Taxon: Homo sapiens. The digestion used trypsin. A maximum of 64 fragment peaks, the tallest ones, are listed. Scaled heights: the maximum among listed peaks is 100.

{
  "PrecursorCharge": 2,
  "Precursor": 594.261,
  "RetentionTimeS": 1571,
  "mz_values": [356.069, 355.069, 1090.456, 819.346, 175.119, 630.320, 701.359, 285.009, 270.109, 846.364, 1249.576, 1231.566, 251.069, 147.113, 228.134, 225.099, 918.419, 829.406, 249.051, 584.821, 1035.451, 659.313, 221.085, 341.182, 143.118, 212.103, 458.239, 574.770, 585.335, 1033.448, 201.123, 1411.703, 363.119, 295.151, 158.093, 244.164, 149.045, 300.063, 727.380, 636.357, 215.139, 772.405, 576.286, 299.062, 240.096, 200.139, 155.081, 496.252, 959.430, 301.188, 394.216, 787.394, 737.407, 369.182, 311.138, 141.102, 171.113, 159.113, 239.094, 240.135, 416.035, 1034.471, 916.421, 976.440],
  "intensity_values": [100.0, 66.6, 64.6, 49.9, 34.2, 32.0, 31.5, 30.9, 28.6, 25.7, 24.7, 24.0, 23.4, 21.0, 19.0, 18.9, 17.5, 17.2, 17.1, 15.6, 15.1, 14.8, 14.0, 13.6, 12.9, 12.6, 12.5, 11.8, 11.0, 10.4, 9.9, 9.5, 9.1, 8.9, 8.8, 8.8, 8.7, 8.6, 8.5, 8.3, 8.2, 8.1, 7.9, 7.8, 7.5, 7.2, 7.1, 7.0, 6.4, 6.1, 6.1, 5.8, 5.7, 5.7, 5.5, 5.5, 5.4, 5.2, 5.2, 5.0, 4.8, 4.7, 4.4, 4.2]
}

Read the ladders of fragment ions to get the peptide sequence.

With a charge of 2+, the precursor at m/z 594.261 amounts to 1186.507 Da as a neutral molecule.

From the C-terminus, the y series, with water plus one proton (19.018) as its origin:
y1 175.119: +156.101 = R
y? 496.252: +321.133 = an unassigned stretch
y? 659.313: +163.061 = Y
y? 819.346: +160.033 = C(+57.02)
y? 918.419: +99.073 = V
y? 1033.448: +115.029 = D
y? 1090.456: +57.008 = G
From the last y ion to the intact peptide (MH+): 97.06 = P

Beginning at a proton (1.007), read the b ions from the N-terminus:
b2 155.081: +154.074 = a gap that could be G + P
b3 270.109: +115.028 = D
b4 369.182: +99.073 = V

Combined: PGDVC(+57.02)Y[gap 321.133]R. These steps give only the mass of each gap.

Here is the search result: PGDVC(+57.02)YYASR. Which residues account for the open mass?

321.133: YAS, 321.132 by calculation
The peptide's calculated mass is 1186.508 Da.

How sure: very strong
Fragment ions:
m/z 155.081: b2
m/z 158.093: y1-NH3
m/z 175.119: y1
m/z 270.109: b3
m/z 341.182: a4
m/z 369.182: b4
m/z 496.252: y4
m/z 659.313: y5
m/z 819.346: y6
m/z 918.419: y7
m/z 1033.448: y8
m/z 1090.456: y9